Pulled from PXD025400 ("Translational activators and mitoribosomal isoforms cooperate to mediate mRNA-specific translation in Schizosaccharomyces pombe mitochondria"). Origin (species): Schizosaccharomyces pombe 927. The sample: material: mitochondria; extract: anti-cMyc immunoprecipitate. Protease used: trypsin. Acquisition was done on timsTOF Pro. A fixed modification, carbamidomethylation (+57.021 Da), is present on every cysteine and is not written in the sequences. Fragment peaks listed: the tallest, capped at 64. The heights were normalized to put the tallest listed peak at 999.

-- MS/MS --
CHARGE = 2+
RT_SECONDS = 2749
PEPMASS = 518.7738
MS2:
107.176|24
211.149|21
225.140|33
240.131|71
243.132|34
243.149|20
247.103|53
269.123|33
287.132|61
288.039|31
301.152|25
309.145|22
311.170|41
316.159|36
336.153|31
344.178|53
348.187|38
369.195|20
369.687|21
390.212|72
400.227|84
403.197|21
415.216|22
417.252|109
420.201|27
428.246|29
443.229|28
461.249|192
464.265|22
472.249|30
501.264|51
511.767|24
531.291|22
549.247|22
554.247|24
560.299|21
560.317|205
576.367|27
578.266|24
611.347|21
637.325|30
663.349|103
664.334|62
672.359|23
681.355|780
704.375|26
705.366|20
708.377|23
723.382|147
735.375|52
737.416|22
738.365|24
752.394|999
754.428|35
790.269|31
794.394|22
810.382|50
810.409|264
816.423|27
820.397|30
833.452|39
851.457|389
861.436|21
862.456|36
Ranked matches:
* ANVAYTLER	high
Mods: none
Molecular formula: C45H73N13O15
Monoisotopic mass: 1035.5349 Da
Mass error: -1.8 ppm
Backbone bonds with an ion: 4 of 8
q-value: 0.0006
Protein: Large ribosomal subunit protein uL10m (mrp11, Q09724)
Protein's organism: Schizosaccharomyces pombe
Measured neutral mass: 1035.533 Da
Stretches of unproven order: A1-N2, Y5-T6, L7-R9
What each peak is: internal LE (243.132); y2-NH3 (287.132); internal AYT (336.153); y3 (417.252); y4-NH3 (501.264); y5-H2O (663.349); y5-NH3 (664.334); y5 (681.355); y6-NH3 (735.375); y6 (752.394); y7-H2O (833.452); y7 (851.457)